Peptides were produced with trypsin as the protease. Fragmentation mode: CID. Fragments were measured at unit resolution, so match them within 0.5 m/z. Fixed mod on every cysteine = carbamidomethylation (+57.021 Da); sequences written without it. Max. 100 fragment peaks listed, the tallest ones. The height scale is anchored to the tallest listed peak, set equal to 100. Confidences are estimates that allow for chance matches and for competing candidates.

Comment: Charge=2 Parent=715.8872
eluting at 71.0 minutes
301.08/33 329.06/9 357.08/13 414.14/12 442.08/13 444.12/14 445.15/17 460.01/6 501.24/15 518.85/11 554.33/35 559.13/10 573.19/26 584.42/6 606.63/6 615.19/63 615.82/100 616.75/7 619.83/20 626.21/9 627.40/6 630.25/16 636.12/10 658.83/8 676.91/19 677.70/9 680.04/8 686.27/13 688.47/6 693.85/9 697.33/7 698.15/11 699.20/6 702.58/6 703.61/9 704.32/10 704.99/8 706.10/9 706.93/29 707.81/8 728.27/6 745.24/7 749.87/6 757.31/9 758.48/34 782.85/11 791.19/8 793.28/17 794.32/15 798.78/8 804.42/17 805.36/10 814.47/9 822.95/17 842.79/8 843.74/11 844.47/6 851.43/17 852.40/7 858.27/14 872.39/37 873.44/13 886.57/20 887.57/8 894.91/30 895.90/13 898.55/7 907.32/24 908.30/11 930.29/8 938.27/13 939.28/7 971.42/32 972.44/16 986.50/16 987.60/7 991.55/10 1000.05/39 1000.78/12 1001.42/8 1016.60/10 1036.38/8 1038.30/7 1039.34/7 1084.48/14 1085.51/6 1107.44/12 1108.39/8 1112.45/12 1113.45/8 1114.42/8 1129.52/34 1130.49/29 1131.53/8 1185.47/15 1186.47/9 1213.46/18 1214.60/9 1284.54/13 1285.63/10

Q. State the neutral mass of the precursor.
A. Mass (neutral) 1429.760 Da, computed as (m/z − 1.00728) × 2.

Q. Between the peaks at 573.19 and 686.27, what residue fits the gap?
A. They sit 113.08 apart, and that matches leucine or isoleucine (L/I) (residue mass 113.08).

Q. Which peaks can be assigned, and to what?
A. 445.15 = y4, 573.19 = y5 +Q, 686.27 = y6 +I, 757.31 = y7 +A, 872.39 = y8 +D, 971.42 = y9 +V, 1084.48 = y10 +L, 658.83 = y12++ +MT, 460.01 = b4, 559.13 = b5 +V, 745.24 = b7 +DA, 858.27 = b8 +I, 986.50 = b9 +Q, 1114.42 = b10 +Q, 1213.46 = b11 +V, 1284.54 = b12 +A, 584.42 = y11-H2O++, 329.06 = b3-H2O, 442.08 = b4-H2O, 728.27 = b7-NH3, 1185.47 = y11 or a11, 706.93 = precursor-H2O++, 873.44 = y8 isotope, 972.44 = y9 isotope, 987.60 = b9 isotope, 1085.51 = y10 isotope, 1214.60 = b11 isotope, 1285.63 = b12 isotope

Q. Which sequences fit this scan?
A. NMTLVDAIQQVAK
Conf.: 0.99

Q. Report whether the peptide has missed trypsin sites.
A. None were missed.

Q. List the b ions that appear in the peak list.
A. b4, b5, b7, b8, b9, b10, b11 and b12.

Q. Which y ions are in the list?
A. y4, y5, y6, y7, y8, y9, y10 and y12.